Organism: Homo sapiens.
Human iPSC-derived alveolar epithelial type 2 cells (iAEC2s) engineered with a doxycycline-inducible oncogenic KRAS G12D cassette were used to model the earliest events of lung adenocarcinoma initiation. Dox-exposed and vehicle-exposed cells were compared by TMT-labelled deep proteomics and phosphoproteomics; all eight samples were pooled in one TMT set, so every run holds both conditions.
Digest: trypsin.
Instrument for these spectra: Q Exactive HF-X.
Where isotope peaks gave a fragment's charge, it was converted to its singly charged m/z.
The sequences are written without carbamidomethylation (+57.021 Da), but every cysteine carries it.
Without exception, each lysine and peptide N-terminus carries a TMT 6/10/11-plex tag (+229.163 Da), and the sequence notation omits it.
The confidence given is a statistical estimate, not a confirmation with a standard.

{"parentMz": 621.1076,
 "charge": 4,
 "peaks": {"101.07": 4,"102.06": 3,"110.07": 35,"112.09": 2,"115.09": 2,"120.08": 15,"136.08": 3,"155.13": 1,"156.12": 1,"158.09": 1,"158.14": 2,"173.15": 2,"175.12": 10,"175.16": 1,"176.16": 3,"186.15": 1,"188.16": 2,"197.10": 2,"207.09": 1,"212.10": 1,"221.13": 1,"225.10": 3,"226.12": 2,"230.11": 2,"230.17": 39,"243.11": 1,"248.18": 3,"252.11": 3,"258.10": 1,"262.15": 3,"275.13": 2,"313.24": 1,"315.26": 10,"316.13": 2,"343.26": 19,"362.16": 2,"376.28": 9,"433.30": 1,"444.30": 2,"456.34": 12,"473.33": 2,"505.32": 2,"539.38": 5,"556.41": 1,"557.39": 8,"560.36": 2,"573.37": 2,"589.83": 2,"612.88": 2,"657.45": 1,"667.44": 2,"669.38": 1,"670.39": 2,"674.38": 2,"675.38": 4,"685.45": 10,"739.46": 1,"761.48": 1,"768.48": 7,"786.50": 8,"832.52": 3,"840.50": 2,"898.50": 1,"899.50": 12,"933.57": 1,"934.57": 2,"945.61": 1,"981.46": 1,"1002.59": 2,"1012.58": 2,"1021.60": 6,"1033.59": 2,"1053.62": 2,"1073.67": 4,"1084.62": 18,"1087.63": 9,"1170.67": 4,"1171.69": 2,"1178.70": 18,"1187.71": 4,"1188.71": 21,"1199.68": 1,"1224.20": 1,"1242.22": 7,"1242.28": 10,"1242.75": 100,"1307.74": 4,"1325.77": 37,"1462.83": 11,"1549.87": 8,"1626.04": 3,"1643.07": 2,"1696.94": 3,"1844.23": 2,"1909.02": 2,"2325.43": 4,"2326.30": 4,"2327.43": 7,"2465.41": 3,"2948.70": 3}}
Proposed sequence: LITQTFSHHNQLAQKTR (0.99)
Molecular formula: C104[13C]8H183N31[15N]2O30; Calculated mass: 2480.4018 Da; Share of listed intensity explained: 35%; Bond coverage: 12 of 16; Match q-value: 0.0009; Protein's organism: Homo sapiens; Precursor neutral mass: 2480.401 Da; Stretches of unproven order: S7-H9, Q14-T16
Annotation: y_1 (175.12), y_4 (761.48), y_5 (832.52), y_6 (945.61), y_7 (1073.67), y_8 (1187.71), b_1 (343.26), b_2 (456.34), b_3 (557.39), b_4 (685.45), b_5 (786.50), b_6 (933.57), y_1-NH3 (158.09), y_9-NH3 (1307.74), b_3-H2O (539.38), b_4-H2O (667.44), b_5-H2O (768.48), b_7-H2O (1002.59), a_1 (315.26), a_4 (657.45), int. SHH (362.16), immonium Q (101.07), immonium H (110.07), immonium R-NH3 (112.09), immonium F (120.08), tag ion (230.17)